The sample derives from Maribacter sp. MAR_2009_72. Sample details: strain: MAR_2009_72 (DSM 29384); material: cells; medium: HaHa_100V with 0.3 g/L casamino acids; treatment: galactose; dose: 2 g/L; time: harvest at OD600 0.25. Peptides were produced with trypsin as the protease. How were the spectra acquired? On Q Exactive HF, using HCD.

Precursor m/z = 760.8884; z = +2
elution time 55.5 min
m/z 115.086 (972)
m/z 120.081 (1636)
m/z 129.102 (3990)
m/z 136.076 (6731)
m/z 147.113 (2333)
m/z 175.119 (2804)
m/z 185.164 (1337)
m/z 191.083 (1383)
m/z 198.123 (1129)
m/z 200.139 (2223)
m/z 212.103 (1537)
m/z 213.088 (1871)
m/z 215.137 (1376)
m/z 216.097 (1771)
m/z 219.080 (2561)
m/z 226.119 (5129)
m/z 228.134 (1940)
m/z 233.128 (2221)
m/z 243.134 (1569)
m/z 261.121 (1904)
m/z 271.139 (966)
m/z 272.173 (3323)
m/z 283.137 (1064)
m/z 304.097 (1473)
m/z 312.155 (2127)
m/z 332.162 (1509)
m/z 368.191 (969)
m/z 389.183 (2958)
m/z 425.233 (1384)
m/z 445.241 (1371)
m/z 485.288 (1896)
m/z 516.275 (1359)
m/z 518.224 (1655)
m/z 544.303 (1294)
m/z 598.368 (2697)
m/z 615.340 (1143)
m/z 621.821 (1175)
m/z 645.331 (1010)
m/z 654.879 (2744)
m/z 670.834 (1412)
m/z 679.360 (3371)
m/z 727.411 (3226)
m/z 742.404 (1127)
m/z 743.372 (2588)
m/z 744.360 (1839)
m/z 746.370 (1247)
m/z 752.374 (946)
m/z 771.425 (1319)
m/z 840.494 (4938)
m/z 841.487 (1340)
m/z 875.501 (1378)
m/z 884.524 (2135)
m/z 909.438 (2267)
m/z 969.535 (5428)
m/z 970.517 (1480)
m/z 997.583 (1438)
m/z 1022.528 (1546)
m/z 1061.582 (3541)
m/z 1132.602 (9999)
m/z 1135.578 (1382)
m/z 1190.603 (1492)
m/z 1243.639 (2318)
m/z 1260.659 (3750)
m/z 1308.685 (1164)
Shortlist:
1) YPQYELELNVPR: 85%
2) YPQYELEINVPR: 15%
These differ only by I and L, which have the same mass.
Matched intensity: 52% | Backbone bonds with an ion: 10 of 11 | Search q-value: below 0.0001 | Neutral mass: 1519.762 Da | Order not shown by the fragments: N9-V10
Peaks accounted for, taking the likeliest candidate: 136.076 (immonium Y), 175.119 (y1), 198.123 (internal PQ-CO), 200.139 (internal LN-CO), 215.137 (internal EL-CO), 226.119 (internal PQ), 228.134 (internal LN), 233.128 (a2), 243.134 (internal EL), 261.121 (b2), 272.173 (y2), 389.183 (b3), 485.288 (y4), 518.224 (internal PQYE), 598.368 (y5), 679.360 (y11 2+), 727.411 (y6), 752.374 (precursor-NH3 2+), 840.494 (y7), 969.535 (y8), 1132.602 (y9), 1243.639 (y10-NH3), 1260.659 (y10)